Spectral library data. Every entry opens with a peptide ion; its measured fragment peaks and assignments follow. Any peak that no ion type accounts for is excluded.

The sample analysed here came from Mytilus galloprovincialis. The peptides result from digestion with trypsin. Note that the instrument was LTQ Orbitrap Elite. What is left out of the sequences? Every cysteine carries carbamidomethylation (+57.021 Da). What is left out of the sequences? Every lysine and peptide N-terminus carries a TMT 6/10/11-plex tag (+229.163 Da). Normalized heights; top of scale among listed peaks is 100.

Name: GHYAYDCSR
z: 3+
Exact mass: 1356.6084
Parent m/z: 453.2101
Product m/z,INTENSITY,Ion
110.071,23,H immonium
112.087,2,R-NH3 immonium
133.043,3,C(cam) immonium
136.076,100,Y immonium
158.092,4,y1-NH3
175.119,6,y1
207.113,3,int. YA-CO
220.076,1,int. CS-CO
230.170,12,whole tag
235.109,2,int. YA
245.125,3,y2-NH3
248.071,2,int. CS
259.197,4,a1
262.151,2,y2
276.065,2,int. DC
279.099,2,int. YD
287.192,20,b1
350.136,2,int. AYD
396.256,26,a2
405.156,2,y3-NH3
422.182,16,y3
424.251,55,b2
520.182,2,y4-NH3
537.209,15,y4
559.320,2,a3
587.313,5,b3
658.351,1,b4
700.271,25,y5
771.309,21,y6
934.370,4,y7
//
Est. probability: 0.99

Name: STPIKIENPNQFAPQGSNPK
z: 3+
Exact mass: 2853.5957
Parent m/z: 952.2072
Product m/z,INTENSITY,Ion
212.103,5,int. NP
230.169,34,whole tag
317.202,10,b1
340.162,7,int. PNQ
418.251,10,b2
473.328,67,y2
484.212,4,int. PQGSN
568.403,4,int. PIK
587.369,11,y3
600.394,5,a4
628.388,5,b4
674.402,7,y4
731.424,29,y5
859.482,14,y6
924.570,16,int. PIKIEN
939.511,9,y7-NH3
956.534,100,y7
985.643,20,b5
1027.567,30,y8
1098.720,11,b6
1174.636,9,y9
1227.763,17,b7
1313.812,5,a8
1341.816,39,b8
//
Est. probability: 0.99

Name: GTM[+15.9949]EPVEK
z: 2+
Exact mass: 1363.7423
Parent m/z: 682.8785
Product m/z,INTENSITY,Ion
230.170,83,whole tag
259.197,4,a1
287.192,14,b1
360.244,26,a2
376.276,30,y1
388.240,15,b2
471.276,10,b3-CH4SO
505.319,26,y2
600.319,53,b4-CH4SO
604.387,5,y3
664.317,7,b4
697.370,7,b5-CH4SO
701.440,100,y4
796.440,15,b6-CH4SO
812.468,9,y5-H2O
830.484,17,y5
913.519,19,y6-CH4SO
925.485,23,b7-CH4SO
//
Est. probability: 0.99